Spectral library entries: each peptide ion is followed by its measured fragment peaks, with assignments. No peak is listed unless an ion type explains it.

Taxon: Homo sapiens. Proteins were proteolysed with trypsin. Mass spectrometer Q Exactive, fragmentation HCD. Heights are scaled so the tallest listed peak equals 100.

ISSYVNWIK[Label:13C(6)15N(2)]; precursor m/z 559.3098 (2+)
136.076 100 immonium Y
137.116 10 y1-H2O
155.128 29 y1
159.092 22 immonium W
173.129 78 a2
183.113 19 b2-H2O
201.123 54 b2
268.212 14 y2
377.181 9 int(YVN)
400.200 13 int(VNW)
407.231 10 y6-NH3^2
454.293 20 y3
568.334 39 y4
667.403 39 y5
830.462 25 y6
917.503 61 y7
987.509 10 y8-NH3
1004.528 63 y8
Confidence in the match: 0.99